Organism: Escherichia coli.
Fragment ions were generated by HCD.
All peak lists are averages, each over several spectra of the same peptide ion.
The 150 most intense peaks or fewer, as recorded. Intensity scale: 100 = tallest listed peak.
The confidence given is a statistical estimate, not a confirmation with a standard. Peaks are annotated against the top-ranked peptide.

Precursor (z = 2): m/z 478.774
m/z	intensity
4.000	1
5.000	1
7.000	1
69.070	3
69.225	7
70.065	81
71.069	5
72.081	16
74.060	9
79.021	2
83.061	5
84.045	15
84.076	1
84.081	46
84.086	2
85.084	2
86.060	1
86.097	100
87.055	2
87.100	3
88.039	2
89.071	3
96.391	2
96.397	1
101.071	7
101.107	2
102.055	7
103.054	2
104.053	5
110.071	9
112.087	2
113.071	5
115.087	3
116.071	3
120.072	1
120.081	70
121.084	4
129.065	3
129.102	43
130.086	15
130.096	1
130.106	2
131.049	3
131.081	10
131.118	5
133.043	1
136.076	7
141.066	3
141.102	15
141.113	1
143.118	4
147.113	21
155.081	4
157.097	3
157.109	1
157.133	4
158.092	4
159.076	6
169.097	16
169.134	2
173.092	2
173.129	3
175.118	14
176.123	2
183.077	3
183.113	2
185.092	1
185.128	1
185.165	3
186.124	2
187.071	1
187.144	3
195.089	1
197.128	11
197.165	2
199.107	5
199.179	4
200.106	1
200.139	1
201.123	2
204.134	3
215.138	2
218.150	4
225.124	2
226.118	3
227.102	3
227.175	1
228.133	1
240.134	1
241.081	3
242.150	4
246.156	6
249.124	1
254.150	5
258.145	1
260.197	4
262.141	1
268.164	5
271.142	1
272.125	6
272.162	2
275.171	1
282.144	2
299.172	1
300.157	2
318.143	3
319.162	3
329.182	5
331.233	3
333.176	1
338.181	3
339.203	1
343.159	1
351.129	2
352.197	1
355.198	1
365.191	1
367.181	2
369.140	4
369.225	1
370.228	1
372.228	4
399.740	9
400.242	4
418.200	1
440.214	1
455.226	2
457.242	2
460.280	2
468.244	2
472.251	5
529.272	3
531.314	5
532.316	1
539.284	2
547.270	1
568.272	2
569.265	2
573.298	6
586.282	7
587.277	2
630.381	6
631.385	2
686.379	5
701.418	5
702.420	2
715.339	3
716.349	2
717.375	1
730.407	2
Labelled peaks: 147.113 y1 +K, 260.197 y2 +L, 331.233 y3 +A, 460.280 y4 +E, 531.314 y5 +A, 630.381 y6 +V, 701.418 y7 +A, 399.740 y8²⁺ +P, 159.076 b2 +AS, 129.102 y1-H2O, 130.086 y1-NH3, 141.066 b2-H2O, 131.081 a2, 228.133 a3, 242.150 int. AVA, 268.164 int. PAV, 272.125 int. AEA, 282.144 int. VAE-H2O, 300.157 int. VAE, 339.203 int. PAVA, 355.198 int. SPAV, 468.244 int. PAVAE, 539.284 int. PAVAEA, 70.065 imm P, 72.081 imm V, 84.045 imm E-H2O, 84.081 imm K-NH3, 86.097 imm L/I, 101.107 imm K, 102.055 imm E, 71.069 imm P iso1, 85.084 imm K-NH3 iso1, 87.100 imm L/I iso1, 130.106 y1-H2O iso1, 400.242 y8²⁺ iso1, 532.316 y5 iso1, 631.385 y6 iso1, 702.420 y7 iso1
What it could be:
#1 ASPAVAEALK | secure
Modified residues: none; Theoretical neutral mass: 955.5338 Da; Share of listed intensity explained: 52%; Protein match: Ribonuclease G (rng, P0A9J0); Organism: Escherichia coli